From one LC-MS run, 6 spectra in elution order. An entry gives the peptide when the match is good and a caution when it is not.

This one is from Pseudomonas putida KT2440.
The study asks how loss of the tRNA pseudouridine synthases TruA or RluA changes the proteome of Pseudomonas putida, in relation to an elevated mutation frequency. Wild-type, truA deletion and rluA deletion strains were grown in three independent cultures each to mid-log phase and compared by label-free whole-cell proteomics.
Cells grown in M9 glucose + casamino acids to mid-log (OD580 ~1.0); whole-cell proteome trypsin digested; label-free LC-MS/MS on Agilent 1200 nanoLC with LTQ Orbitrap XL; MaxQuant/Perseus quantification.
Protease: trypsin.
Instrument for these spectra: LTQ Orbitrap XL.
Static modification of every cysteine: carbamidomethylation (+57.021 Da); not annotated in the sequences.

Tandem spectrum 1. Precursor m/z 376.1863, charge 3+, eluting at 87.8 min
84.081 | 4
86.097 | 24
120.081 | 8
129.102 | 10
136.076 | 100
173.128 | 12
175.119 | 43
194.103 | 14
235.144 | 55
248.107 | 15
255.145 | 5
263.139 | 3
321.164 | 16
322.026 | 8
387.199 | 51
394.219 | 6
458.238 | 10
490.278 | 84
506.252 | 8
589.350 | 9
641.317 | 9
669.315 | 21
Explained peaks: 175.119 y1 | 387.199 y3 | 194.103 y3++ | 458.238 y4 | 506.252 b3 | 669.315 b4 | 641.317 a4 | 136.076 imm. Y
Sequences that fit:
1. RYWYAPDR | 98%
Modified residues: none; Formula: C53H71N15O13; Backbone bonds with an ion: 4 of 7; Species: Pseudomonas putida; Neutral mass: 1125.537 Da; Order not fixed by the main ion series: R1-W3, P6-D7

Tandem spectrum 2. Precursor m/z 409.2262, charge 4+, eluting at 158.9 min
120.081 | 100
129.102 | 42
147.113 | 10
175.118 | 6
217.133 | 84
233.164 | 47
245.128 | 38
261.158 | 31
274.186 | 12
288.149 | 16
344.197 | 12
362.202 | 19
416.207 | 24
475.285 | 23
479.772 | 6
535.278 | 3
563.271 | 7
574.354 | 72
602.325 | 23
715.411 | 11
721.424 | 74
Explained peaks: 175.118 y1 | 274.186 y2 | 602.325 y5 | 715.411 y6 | 479.772 y8++ | 288.149 b2 | 416.207 b3 | 563.271 b4 | 535.278 a4 | 120.081 imm. F
Sequences that fit:
1. RMQFLDKLAQEVR | 99%
Modified residues: none; Formula: C71H120N22O20S; Backbone bonds with an ion: 8 of 12; Species: Pseudomonas putida; Neutral mass: 1632.876 Da; Order not fixed by the main ion series: R1-M2, D6-K7, A9-E11

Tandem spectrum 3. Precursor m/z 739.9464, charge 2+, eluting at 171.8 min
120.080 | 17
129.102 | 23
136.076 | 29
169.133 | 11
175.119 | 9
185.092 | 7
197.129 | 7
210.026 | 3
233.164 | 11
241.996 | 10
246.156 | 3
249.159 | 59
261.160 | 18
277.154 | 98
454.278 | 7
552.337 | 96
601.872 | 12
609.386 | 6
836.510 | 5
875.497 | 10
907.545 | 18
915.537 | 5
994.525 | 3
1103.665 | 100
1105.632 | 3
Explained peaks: 175.119 y1 | 246.156 y2 | 609.386 y5 | 836.510 y7 | 907.545 y8 | 454.278 y8++ | 1103.665 y10 | 552.337 y10++ | 601.872 y11++ | 277.154 b2 | 249.159 a2 | 169.133 VP-CO internal | 197.129 VP internal | 136.076 imm. Y
Sequences that fit:
1. LYVPVANLHLIAR | 99%
Modified residues: none; Formula: C70H115N19O16; Backbone bonds with an ion: 7 of 12; Species: Pseudomonas putida; Neutral mass: 1477.878 Da; Order not fixed by the main ion series: L1-Y2, P4-V5, N7-L8, H9-I11

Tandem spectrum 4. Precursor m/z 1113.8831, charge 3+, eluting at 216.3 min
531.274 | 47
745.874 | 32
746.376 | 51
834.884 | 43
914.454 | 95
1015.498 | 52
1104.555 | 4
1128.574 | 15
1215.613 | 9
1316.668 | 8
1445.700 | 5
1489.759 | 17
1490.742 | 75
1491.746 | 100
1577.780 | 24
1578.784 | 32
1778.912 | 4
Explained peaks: 531.274 y5 | 914.454 y9 | 1015.498 y10 | 1128.574 y11 | 1215.613 y12 | 1316.668 y13 | 1445.700 y14
Sequences that fit:
1. YQTNQSQGASQLYQALIETSLTPTGQPDATK | 60%
2. something unlisted | 40%
Neutral mass: 3338.627 Da

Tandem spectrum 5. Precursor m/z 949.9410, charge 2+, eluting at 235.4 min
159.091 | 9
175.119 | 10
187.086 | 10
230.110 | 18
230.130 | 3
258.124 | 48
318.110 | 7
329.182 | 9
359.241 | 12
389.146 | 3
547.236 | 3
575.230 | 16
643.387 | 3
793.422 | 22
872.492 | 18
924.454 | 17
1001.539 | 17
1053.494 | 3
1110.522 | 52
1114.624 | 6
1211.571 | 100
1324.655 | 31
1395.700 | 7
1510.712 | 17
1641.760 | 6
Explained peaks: 175.119 y1 | 359.241 y3 | 793.422 y7 | 924.454 y8 | 1053.494 y9 | 1110.522 y10 | 1211.571 y11 | 1324.655 y12 | 1395.700 y13 | 1510.712 y14 | 1641.760 y15 | 258.124 b2 | 575.230 b5 | 230.130 a2 | 547.236 a5 | 318.110 MDA internal | 159.091 imm. W
Sequences that fit:
1. AWMDAITGEMGYVDALR | 99%
Modified residues: none; Formula: C83H127N21O26S2; Backbone bonds with an ion: 11 of 16; Species: Pseudomonas putida; Neutral mass: 1897.867 Da; Order not fixed by the main ion series: A1-W2, G11-D14, A15-L16

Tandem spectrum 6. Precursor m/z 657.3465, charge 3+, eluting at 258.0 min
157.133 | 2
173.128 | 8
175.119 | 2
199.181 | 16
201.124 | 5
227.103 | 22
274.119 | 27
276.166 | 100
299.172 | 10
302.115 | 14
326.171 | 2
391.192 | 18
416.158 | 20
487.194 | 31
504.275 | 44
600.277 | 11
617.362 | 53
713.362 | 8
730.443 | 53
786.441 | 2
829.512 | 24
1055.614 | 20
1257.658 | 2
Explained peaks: 175.119 y1 | 276.166 y2 | 391.192 y3 | 504.275 y4 | 617.362 y5 | 730.443 y6 | 829.512 y7 | 1055.614 y9 | 1257.658 y11 | 302.115 b2 | 416.158 b3 | 487.194 b4 | 600.277 b5 | 713.362 b6 | 274.119 a2 | 173.128 IS-CO internal | 201.124 IS internal | 227.103 PE internal | 299.172 NAL internal | 326.171 PEV internal
Sequences that fit:
1. DWNALISDPEVLLIDTR | 99%
Modified residues: none; Formula: C88H140N22O29; Backbone bonds with an ion: 13 of 16; Species: Pseudomonas putida; Neutral mass: 1969.018 Da; Order not fixed by the main ion series: D1-W2, S7-D8, P9-E10